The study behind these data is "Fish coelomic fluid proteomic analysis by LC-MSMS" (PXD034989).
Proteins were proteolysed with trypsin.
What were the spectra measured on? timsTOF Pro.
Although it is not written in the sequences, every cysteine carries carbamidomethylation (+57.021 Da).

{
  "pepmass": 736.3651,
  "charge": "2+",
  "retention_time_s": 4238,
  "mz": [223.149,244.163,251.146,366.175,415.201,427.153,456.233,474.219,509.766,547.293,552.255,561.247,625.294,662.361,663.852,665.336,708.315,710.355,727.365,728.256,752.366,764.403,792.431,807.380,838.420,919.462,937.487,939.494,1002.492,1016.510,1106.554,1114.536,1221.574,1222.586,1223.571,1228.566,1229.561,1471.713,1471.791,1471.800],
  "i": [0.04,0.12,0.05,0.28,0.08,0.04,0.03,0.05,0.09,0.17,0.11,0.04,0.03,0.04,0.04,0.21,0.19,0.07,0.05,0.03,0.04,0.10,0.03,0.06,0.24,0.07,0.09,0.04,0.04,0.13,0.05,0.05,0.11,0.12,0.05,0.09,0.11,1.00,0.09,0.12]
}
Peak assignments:
* 244.163 = y2
* 251.146 = b2
* 366.175 = b3
* 456.233 = b7++
* 474.219 = y4
* 552.255 = b4
* 561.247 = y5
* 665.336 = b5
* 708.315 = y6
* 727.365 = precursor-H2O++
* 764.403 = b6
* 807.380 = y7
* 1106.554 = y9
* 1221.574 = y10
* 1222.586 = y10 13C
* 1228.566 = b10
* 1229.561 = b10 13C
* 1471.713 = precursor
Top candidate: HLDWLVFSDDPK
Reliability: 99%
Could also be: nothing close
Mods: none
Calculated mass: 1470.7143 Da
Precursor mass error: +0.9 ppm
Share of listed intensity explained: 63%
Backbone bonds with an ion: 8 of 11
Measured neutral mass: 1470.716 Da
Residues whose order the peaks leave open: H1-L2, P11-K12
Further peaks fit a co-eluting peptide: ELSGFVQYPAFGR/2 at m/z 735.87, with y5 547.293, y6 710.355, y7 838.420, y8 937.487